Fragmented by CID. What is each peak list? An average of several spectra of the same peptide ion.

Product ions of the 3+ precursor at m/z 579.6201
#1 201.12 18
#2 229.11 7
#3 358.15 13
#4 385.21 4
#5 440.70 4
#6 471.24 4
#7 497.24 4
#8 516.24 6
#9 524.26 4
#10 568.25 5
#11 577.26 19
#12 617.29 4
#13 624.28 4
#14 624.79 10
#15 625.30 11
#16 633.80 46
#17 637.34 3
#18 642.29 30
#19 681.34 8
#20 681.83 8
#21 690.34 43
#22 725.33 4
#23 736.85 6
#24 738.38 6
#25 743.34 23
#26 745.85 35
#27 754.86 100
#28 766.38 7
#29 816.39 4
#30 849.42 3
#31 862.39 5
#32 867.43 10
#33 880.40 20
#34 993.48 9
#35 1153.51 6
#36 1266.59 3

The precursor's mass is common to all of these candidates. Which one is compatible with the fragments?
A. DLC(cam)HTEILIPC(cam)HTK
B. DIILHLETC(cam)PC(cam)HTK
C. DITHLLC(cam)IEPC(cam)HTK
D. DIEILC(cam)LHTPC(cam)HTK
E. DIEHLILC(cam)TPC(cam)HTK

DIEILC(cam)LHTPC(cam)HTK, choice D. Matched b and y ions by option: 4 for A, 4 for B, 4 for C, 16 for D and 7 for E.

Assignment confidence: 0.99
Fragment annotation: 385.21 y3, 642.29 y5, 743.34 y6, 880.40 y7, 440.70 y7++, 993.48 y8, 497.24 y8++, 1153.51 y9, 577.26 y9++, 1266.59 y10, 633.80 y10++, 690.34 y11++, 754.86 y12++, 229.11 b2, 358.15 b3, 471.24 b4, 624.28 y5-H2O, 725.33 y6-H2O, 862.39 y7-H2O, 568.25 y9-H2O++, 624.79 y10-H2O++, 681.34 y11-H2O++, 681.83 y11-NH3++, 745.85 y12-H2O++, 201.12 a2, 516.24 internal EILC(cam), 524.26 internal LC(cam)LH, 625.30 y10-H2O++ 13C